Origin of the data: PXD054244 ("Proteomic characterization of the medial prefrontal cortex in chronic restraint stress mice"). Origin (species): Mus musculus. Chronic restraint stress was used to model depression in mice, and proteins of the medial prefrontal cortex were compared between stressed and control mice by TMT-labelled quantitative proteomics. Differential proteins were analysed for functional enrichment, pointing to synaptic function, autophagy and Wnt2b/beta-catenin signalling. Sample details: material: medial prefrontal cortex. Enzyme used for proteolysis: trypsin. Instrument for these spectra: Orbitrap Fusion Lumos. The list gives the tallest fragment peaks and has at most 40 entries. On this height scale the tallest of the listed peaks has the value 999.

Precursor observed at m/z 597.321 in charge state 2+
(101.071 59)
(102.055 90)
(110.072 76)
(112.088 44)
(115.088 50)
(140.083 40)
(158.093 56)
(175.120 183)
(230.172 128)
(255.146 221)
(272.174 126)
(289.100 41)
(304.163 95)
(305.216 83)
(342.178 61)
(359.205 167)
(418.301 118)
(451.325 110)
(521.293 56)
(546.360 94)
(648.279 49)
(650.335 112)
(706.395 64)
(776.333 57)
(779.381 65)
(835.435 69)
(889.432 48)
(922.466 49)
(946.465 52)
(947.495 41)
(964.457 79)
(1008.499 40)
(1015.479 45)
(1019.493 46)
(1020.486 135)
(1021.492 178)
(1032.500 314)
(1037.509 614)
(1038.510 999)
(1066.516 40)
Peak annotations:
mz,ion
101.07,immonium Q
102.06,immonium E
112.09,immonium R-NH3
158.09,y1-NH3
175.12,y1
255.15,y2-NH3
272.17,y2
305.22,tag ion
342.18,y3-NH3
359.21,y3
418.30,b1
546.36,b2
648.28,y5
706.40,b3
776.33,y6
835.44,b4
922.47,b5
Peptide call: [TMTpro]-LQC[Carbamidomethyl]ESPR, 99%
Formula: C43[13C]7H85N13[15N]2O16S
Calculated mass: 1192.6195 Da
Share of listed intensity explained: 32%
Backbone bonds with an ion: 6 of 6
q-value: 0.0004
Source protein: Protein phosphatase 1 regulatory subunit 29 (Elfn2, Q68FM6)
Location: 213-219
Protein's organism: Mus musculus